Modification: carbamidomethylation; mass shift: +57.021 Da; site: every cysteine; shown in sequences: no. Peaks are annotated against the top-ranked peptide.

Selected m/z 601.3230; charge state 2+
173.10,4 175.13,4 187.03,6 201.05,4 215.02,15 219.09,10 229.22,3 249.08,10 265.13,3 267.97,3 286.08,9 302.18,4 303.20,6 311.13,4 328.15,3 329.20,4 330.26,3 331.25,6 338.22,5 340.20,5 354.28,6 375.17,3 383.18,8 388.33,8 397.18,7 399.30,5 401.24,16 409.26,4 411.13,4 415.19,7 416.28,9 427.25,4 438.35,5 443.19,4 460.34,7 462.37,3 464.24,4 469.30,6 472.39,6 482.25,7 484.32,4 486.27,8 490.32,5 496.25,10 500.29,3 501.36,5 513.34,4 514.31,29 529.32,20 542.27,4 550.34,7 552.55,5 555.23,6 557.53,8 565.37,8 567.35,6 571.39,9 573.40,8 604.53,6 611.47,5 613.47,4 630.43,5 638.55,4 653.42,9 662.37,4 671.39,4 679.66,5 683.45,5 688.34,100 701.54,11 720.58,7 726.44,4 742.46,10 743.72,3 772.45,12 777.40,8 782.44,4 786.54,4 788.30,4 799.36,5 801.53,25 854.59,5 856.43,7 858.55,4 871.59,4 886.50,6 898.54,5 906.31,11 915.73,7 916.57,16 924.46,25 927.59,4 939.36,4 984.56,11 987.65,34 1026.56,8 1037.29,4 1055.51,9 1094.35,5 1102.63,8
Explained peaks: 215.02 [b2+]; 286.08 [b3+]; 331.25 [y3+]; 383.18 [b4-H2O+]; 401.24 [b4+]; 460.34 [y4+]; 486.27 [a5+]; 496.25 [b5-H2O+]; 514.31 [b5+]; 571.39 [y5-H2O+]; 613.47 [b6+]; 671.39 [y6-NH3+]; 688.34 [y6+]; 742.46 [b7+]; 801.53 [y7+]; 871.59 [b8+]; 898.54 [y8-H2O+]; 916.57 [y8+]; 984.56 [b9+]; 987.65 [y9+]; 1055.51 [b10+]; 1102.63 [y10+]
Assignment: VDADIVEELAK 99%
Modifications: none; Elemental formula: C52H88N12O20; Monoisotopic mass: 1200.6238 Da; Cleavages seen: 10 of 10; Order not fixed by the main ion series: none

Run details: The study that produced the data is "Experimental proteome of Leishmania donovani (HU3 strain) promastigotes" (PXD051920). Source species: Leishmania donovani. Experimental condition: strain: HU3; material: promastigote cells; time: mid-logarithmic growth phase; medium: RPMI with 10% fetal bovine serum and hemin. The peptides result from digestion with trypsin. Spectrometer: LTQ Orbitrap Velos. Fragment tolerance: 0.5 m/z.